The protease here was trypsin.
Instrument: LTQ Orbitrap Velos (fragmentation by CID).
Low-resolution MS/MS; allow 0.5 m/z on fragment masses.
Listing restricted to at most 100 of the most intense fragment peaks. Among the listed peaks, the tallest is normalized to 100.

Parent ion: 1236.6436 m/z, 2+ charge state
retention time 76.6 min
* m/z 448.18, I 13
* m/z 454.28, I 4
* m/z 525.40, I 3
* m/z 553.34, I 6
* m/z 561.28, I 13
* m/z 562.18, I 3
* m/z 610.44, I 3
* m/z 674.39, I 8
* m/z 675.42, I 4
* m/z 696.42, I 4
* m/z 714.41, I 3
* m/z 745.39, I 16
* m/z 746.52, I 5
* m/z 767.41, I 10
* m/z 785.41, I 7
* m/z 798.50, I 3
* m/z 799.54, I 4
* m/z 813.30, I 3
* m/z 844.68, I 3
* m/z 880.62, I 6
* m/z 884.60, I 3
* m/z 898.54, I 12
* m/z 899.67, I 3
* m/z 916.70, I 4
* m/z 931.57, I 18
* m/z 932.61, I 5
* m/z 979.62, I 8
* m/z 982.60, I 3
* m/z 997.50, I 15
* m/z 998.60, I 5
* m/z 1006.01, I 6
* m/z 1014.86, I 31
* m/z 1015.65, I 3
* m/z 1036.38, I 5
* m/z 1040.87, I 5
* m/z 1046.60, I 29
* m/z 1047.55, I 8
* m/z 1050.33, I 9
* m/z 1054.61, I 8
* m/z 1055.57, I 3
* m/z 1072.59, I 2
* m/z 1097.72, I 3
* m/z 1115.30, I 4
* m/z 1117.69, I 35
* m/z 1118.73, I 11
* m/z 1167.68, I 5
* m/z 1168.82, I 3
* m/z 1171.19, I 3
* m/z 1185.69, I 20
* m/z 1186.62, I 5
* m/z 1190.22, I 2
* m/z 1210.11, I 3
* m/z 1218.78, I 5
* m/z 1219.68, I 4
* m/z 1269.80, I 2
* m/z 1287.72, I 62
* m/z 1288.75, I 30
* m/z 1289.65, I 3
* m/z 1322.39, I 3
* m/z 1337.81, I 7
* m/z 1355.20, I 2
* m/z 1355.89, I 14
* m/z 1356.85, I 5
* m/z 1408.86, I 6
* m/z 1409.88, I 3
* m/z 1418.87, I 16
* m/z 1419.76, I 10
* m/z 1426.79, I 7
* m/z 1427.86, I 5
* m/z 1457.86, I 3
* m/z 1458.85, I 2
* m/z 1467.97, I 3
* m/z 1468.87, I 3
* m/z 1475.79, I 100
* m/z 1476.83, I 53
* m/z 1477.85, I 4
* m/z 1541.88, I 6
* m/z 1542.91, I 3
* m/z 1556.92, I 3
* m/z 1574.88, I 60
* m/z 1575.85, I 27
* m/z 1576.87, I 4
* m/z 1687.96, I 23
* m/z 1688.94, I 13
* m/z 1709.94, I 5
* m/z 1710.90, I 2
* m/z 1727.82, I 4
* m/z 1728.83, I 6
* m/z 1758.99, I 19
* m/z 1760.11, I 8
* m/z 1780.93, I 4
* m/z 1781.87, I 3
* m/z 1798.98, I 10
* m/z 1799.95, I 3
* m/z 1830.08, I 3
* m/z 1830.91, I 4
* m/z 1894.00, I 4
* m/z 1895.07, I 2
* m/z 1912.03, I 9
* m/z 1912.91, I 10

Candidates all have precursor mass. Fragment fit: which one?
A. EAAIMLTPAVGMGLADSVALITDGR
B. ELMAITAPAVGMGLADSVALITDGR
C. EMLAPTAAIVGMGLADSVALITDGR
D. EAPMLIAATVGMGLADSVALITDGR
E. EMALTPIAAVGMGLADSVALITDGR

Chosen: C (EMLAPTAAIVGMGLADSVALITDGR). Matches among the b and y ions: 22 for A, 25 for B, 29 for C, 22 for D and 24 for E.

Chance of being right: 99%
Peak annotations: 448.18 y4; 561.28 y5; 562.18 y5 iso1; 674.39 y6; 675.42 y6 iso1; 696.42 b7-H2O; 714.41 b7; 745.39 y7; 746.52 y7 iso1; 767.41 b8-H2O; 785.41 b8; 898.54 b9; 899.67 b9 iso1; 931.57 y9; 932.61 y9 iso1; 979.62 b10-H2O; 997.50 b10; 998.60 b10 iso1; 1014.86 y21++; 1046.60 y10; 1047.55 y10 iso1; 1050.33 y22++; 1054.61 b11; 1055.57 b11 iso1; 1117.69 y11; 1118.73 y11 iso1; 1167.68 b12-H2O; 1168.82 b12-H2O iso1; 1185.69 b12; 1186.62 b12 iso1; 1269.80 y13-H2O; 1287.72 y13; 1288.75 y13 iso1; 1337.81 b14-H2O; 1355.89 b14; 1356.85 b14 iso1; 1408.86 b15-H2O; 1409.88 b15-H2O iso1; 1418.87 y14; 1419.76 y14 iso1; 1426.79 b15; 1427.86 b15 iso1; 1457.86 y15-H2O; 1475.79 y15; 1476.83 y15 iso1; 1541.88 b16; 1542.91 b16 iso1; 1556.92 y16-H2O; 1574.88 y16; 1575.85 y16 iso1; 1687.96 y17; 1688.94 y17 iso1; 1709.94 b18-H2O; 1710.90 b18-H2O iso1; 1727.82 b18; 1758.99 y18; 1760.11 y18 iso1; 1780.93 b19-H2O; 1781.87 b19-H2O iso1; 1798.98 b19; 1799.95 b19 iso1; 1830.08 y19; 1830.91 y19 iso1; 1894.00 b20-H2O; 1895.07 b20-H2O iso1; 1912.03 b20; 1912.91 b20 iso1